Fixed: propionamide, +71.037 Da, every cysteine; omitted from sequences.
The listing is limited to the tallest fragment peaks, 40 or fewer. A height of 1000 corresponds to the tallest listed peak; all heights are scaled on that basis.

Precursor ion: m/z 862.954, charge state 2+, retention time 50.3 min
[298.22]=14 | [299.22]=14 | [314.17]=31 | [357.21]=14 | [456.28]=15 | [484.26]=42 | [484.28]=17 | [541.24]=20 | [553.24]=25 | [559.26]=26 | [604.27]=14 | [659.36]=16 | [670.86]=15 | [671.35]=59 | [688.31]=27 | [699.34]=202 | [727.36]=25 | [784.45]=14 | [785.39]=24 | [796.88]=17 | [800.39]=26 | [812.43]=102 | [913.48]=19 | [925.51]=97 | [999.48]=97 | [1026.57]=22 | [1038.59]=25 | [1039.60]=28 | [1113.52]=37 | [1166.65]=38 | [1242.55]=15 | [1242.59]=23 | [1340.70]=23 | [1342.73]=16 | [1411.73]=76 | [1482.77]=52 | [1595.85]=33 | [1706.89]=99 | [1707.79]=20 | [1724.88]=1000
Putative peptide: ELAACQLLISQHEAK (confidence 0.99)
Mods: only the fixed ones
Elemental formula: C74H125N21O24S
Intensity explained: 34%
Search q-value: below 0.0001
Order not shown by the fragments: S10-Q11, H12-K15
Peak annotations: y6+ (699.34), y7+ (812.43), y8+ (925.51), y12+ (1411.73), y13+ (1482.77), y4+ (484.26), y10+ (1166.65), y14+ (1595.85), b3+ (314.17), b7+ (800.39), b5+ (559.26), y9+ (1038.59), y11+ (1340.70), b9+ (1026.57), b5-H2O+ (541.24), b8+ (913.48), y11++ (670.86)

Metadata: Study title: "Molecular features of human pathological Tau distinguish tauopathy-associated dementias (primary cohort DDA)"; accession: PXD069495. Organism: Homo sapiens. Sample details: material: cerebral cortex; clinical group: chronic traumatic encephalopathy; extract: sarkosyl-insoluble fraction. The proteins were cleaved with trypsin. Instrument | timsTOF Pro.